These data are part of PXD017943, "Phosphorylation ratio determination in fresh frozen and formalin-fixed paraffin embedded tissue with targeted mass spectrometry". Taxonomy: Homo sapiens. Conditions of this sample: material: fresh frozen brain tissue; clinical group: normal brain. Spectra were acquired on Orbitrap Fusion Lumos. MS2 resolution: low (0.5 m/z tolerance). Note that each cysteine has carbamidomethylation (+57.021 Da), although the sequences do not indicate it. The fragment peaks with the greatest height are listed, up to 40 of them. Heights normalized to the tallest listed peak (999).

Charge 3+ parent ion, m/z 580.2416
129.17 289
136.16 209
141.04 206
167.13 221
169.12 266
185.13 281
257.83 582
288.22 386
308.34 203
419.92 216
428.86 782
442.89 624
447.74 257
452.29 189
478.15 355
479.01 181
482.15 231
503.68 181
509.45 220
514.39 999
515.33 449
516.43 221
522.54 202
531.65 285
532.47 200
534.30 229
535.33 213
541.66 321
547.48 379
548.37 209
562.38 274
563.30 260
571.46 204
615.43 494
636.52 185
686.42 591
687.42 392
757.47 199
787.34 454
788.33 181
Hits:
- SPS[+79.9663]PPDGS[+79.9663]PAATPEIR | tentative
- S[+79.9663]PSPPDGS[+79.9663]PAATPEIR | tentative
- S[+79.9663]PS[+79.9663]PPDGSPAATPEIR | doubtful
Precursor neutral mass: 1737.703 Da
Fragment assignments for the first candidate: 167.13 = b2-H2O, 185.13 = b2, 257.83 = y4^2, 288.22 = y2, 308.34 = y5^2, 442.89 = b9-H3PO4^2 or b8^2, 478.15 = b10-H3PO4^2, 514.39 = y4, 515.33 = y4+i, 547.48 = prec-H3PO4^3, 615.43 = y5, 686.42 = y6, 757.47 = y7, 787.34 = b8-H3PO4, 788.33 = b8-H3PO4+i